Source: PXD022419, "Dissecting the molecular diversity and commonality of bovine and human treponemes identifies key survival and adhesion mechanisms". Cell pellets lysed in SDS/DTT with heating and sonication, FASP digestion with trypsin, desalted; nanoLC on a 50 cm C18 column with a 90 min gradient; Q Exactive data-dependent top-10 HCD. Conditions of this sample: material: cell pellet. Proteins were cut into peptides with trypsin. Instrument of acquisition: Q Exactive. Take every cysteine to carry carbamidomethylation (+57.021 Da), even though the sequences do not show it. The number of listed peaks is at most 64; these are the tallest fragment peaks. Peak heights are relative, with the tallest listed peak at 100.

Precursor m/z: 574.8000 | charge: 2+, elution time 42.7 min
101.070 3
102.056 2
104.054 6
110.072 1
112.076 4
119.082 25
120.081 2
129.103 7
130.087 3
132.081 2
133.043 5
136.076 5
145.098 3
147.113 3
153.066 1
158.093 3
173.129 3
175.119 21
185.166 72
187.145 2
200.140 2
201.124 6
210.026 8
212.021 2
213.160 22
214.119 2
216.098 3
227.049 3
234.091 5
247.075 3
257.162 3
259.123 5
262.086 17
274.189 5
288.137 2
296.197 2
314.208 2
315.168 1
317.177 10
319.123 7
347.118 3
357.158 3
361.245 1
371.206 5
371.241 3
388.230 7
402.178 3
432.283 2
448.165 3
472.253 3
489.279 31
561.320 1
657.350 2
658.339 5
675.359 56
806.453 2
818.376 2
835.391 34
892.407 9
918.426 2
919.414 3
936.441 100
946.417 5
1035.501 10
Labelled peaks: 175.119: y1; 274.189: y2; 388.230: y3; 489.279: y4; 675.359: y5; 835.391: y6; 936.441: y7; 1035.501: y8; 213.160: b2; 314.208: b3; 158.093: y1-17; 257.162: y2-17; 371.206: y3-17; 472.253: y4-17; 657.350: y5-18; 918.426: y7-18; 919.414: y7-17; 296.197: b3-18; 185.166: a2; 173.129: internal VT-28; 201.124: internal VT; 214.119: internal NV; 216.098: internal TN; 234.091: internal TC-28; 262.086: internal TC; 288.137: internal WT; 315.168: internal TNV; 319.123: internal CW-28; 347.118: internal CW; 402.178: internal WTN; 448.165: internal TCW; 133.043: imm C(cam)
Peptide candidates:
* LVTCWTNVR - 99%
PTMs: only the fixed ones
Precursor mass error: +4.0 ppm
Explained intensity: 77%
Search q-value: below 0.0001
From protein: Phosphopantetheine adenylyltransferase (coaD, A0A0B7GTR9)
Position in protein: 57-65
Measured neutral mass: 1147.585 Da
Order taken from the database: none